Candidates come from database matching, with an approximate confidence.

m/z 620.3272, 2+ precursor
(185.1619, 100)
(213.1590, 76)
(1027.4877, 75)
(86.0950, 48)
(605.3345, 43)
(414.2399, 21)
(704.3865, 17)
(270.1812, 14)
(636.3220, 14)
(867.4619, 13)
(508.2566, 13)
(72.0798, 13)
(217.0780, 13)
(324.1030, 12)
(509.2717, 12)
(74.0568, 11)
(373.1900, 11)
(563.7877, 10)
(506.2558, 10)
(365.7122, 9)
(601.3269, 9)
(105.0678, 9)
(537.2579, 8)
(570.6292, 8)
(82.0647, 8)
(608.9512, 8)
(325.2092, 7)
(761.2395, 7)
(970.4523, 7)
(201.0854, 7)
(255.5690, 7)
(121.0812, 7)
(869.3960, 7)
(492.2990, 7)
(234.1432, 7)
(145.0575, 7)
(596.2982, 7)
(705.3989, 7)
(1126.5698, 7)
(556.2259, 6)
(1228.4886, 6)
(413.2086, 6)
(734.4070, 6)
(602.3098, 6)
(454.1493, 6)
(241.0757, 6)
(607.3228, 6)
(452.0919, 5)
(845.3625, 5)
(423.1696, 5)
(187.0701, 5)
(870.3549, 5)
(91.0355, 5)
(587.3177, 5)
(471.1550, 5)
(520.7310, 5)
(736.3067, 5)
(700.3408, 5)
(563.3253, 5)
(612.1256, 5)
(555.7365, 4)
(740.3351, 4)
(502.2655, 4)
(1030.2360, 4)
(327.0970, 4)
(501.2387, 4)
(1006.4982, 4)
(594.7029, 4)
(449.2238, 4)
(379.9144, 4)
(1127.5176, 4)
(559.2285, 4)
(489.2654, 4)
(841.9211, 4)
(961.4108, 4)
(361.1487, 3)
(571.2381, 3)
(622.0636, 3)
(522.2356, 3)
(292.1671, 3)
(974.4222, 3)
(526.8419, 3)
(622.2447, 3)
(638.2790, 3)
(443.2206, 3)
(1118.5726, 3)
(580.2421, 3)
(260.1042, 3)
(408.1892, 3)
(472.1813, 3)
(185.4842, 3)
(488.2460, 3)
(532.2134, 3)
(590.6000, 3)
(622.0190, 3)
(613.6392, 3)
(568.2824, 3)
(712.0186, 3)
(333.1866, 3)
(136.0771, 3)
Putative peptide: LVGCYVVGSAGSK
Confidence: confident, 99%
Modifications: none | Formula: C54H90N14O17S | Theoretical neutral mass: 1238.6329 Da | Explained intensity: 52% | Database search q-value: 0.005 | Protein match: NADP-dependent alkenal double bond reductase P2 (L484_020363, W9RN78) | Measured neutral mass: 1238.640 Da
What each peak is: 234.1432: y2, 506.2558: y6, 605.3345: y7, 704.3865: y8, 867.4619: y9, 970.4523: y10, 1027.4877: y11, 1126.5698: y12, 563.7877: y12++, 213.1590: b2, 270.1812: b3, 373.1900: b4, 1006.4982: b11, 488.2460: y6-H2O, 587.3177: y7-H2O, 185.1619: a2, 260.1042: internal VGC, 324.1030: internal GCY, 423.1696: internal VGCY, 72.0798: immonium V, 86.0950: immonium L/I, 136.0771: immonium Y

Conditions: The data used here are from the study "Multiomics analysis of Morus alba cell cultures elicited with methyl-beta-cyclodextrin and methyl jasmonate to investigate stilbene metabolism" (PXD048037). In terms of species, the sample is from Morus alba. Conditions of this sample: material: suspension culture cells; extract: total protein, phenol extraction, tryptic digest. The proteins underwent trypsin digestion. Which instrument and fragmentation? 6550 iFunnel Q-TOF LC/MS and CID.